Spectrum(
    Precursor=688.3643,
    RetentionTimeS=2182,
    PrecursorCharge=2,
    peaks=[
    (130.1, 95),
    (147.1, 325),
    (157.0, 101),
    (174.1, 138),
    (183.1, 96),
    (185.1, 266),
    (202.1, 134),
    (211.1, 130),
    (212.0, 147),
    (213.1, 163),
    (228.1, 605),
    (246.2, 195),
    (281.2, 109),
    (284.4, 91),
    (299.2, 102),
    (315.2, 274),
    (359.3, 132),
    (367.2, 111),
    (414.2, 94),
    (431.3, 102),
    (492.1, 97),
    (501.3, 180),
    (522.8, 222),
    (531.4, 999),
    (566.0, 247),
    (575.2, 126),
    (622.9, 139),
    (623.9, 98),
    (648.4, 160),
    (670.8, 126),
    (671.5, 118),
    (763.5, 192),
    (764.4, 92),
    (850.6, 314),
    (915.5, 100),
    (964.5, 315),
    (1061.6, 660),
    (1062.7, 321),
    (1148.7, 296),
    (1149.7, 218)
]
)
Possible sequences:
1. INSPNSDFAALVK | 99%
Modifications: none
Calculated monoisotopic mass: 1374.7143 Da
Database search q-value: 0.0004
Protein match: PpiC-type peptidyl-prolyl cis-trans isomerase (Ccel_0751, B8I7X2)
Order taken from the database: I1-N2
Fragment annotation: 147.1 -> y1, 246.2 -> y2, 359.3 -> y3, 501.3 -> y5, 648.4 -> y6, 763.5 -> y7, 850.6 -> y8, 964.5 -> y9, 1061.6 -> y10, 531.4 -> y10++, 1148.7 -> y11, 228.1 -> b2, 315.2 -> b3, 130.1 -> y1-NH3, 622.9 -> y12-H2O++, 211.1 -> b2-NH3, 764.4 -> y7 M+1, 1062.7 -> y10 M+1, 1149.7 -> y11 M+1

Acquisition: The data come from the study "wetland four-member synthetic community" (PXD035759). The sample: organism: Ruminiclostridium cellulolyticum + Desulfovibrio vulgaris + Methanospirillum hungatei + Methanosaeta concilii; strain: H10 + Hildenborough + JF-1 + GP6; material: cells (quad-culture cell pellet); medium: modified VM medium with 10 g/L cellulose. The digestion used trypsin. Fragment spectra were generated by HCD and measured on LTQ Orbitrap Elite. MS2 resolution: low (0.5 m/z tolerance).